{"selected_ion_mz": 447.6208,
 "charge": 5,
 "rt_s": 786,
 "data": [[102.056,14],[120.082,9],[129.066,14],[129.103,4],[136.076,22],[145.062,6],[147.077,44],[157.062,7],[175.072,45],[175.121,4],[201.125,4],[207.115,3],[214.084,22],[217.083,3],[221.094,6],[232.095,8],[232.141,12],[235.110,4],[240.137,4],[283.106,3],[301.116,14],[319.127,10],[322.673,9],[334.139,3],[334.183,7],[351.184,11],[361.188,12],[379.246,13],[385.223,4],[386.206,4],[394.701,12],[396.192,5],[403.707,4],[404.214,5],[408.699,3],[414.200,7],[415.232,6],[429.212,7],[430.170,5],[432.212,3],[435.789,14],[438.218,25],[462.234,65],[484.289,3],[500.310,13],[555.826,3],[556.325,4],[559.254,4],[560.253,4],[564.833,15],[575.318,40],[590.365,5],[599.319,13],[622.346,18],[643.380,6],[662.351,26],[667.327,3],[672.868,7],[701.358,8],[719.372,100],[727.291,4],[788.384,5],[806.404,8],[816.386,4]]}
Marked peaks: y1 +R 175.121, y6++ 379.246, y7++ +L 435.789, y8++ +E 500.310, y9++ +E 564.833, y10++ +D 622.346, y10+++ 415.232, y11++ +T 672.868, b6 727.291, y3-NH3 385.223, y9-H2O++ 555.826, y9-NH3++ 556.325, imm E 102.056, imm Y 136.076
Putative peptide: M(ox)QHEANYTDEELAKRNLR
Estimated probability: 90%
Elemental formula: C92H148N30O33S
Theoretical neutral mass: 2233.0546 Da
Intensity explained: 18%
From protein: Formate--tetrahydrofolate ligase (fhs, A0A8S0VVP6)
Measured neutral mass: 2233.068 Da

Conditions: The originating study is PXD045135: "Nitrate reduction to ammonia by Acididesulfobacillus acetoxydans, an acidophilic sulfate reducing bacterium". The biological source of the sample is Acididesulfobacillus acetoxydans. Sample details: strain: DSM 29876; material: cells; medium: anoxic basal medium with glycerol and yeast extract; time: mid-exponential phase; treatment: sulfate as electron acceptor (20 mM sulfate). The digest was prepared with trypsin. Measured on Orbitrap Exploris 480 (HCD).